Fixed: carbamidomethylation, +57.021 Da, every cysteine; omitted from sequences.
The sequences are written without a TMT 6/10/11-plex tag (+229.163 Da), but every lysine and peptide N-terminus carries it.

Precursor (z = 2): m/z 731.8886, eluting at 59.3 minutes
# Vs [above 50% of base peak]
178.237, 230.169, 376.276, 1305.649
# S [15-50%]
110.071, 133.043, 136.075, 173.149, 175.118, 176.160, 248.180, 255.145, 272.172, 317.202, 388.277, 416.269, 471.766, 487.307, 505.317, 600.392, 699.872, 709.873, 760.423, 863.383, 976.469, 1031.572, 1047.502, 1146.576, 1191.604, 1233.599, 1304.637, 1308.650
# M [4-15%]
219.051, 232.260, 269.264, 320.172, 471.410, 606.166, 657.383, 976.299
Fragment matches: 175.118 = y1 | 272.172 = y2 | 863.383 = y7 | 976.469 = y8 | 1047.502 = y9 | 1146.576 = y10 | 317.202 = b1 | 416.269 = b2 | 487.307 = b3 | 600.392 = b4 | 760.423 = b5 | 1031.572 = b8 | 1191.604 = b9 | 255.145 = y2-NH3 | 388.277 = a2 | 133.043 = imm. C(cam) | 230.169 = cleaved tag
Sequence: SVALCVTACPR (confidence 99%)
Modified residues: only the fixed ones
Monoisotopic mass: 1461.7635 Da
Intensity explained: 48%
Cleavages seen: 8 of 10
Protein's organism: Felis catus
Measured neutral mass: 1461.763 Da
Stretches of unproven order: V6-A8

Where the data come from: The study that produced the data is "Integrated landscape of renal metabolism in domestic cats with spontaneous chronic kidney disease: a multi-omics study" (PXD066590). Sample origin: Felis catus. The sample: material: kidney cortex. Proteolysis: trypsin. The spectra were recorded on Orbitrap Fusion Lumos.